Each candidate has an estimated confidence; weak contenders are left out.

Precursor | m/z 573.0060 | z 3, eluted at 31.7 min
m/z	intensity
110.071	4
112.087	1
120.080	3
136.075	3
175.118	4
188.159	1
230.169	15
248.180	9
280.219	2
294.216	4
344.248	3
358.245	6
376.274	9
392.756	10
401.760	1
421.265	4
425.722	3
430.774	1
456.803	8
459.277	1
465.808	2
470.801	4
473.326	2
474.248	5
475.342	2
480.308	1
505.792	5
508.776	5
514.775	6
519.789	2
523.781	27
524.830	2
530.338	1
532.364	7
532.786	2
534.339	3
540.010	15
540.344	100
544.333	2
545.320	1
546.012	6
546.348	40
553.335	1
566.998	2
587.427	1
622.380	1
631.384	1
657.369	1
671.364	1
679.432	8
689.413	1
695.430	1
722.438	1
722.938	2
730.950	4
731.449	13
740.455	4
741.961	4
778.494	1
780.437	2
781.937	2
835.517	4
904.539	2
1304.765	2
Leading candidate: [TMT6plex]-K[TMT6plex]QS[Phospho]GVFGVK[TMT6plex] - near certain, 99%
Mods: a TMT 6/10/11-plex tag on the N-terminus, a TMT 6/10/11-plex tag on K1, phosphorylation on S3 and a TMT 6/10/11-plex tag on K9
Molecular formula: C67[13C]12H133N15[15N]3O21P
Calculated monoisotopic mass: 1715.9944 Da
Mass error: +1.0 ppm
Explained intensity: 48%
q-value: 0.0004
Precursor neutral mass: 1715.996 Da
Order not fixed by the main ion series: none
Explained peaks:
376.274	y1 +K[TMT6plex]
475.342	y2 +V
532.364	y3 +G
679.432	y4 +F
778.494	y5 +V
835.517	y6 +G
587.427	b1 +[TMT6plex]-K[TMT6plex]
294.216	b1^2+
358.245	b2^2+ +Q
519.789	b5^2+ +S[Phospho]GV
671.364	b8^2+ +FGV
904.539	y7-98
392.756	b3-98^2+
421.265	b4-98^2+
470.801	b5-98^2+
544.333	b6-98^2+
622.380	b8-98^2+
540.344	parent-98^3+
566.998	parent-18^3+
120.080	imm(F)
230.169	cleaved tag

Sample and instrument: Sample source (organism): Danio rerio. Sample details: material: liver; extract: IMAC phosphopeptide enrichment; tmt mix: wild type and elovl6 knockout livers. Proteins were cut into peptides with trypsin. The mass spectrometer used was Q Exactive Plus, with HCD as the fragmentation method.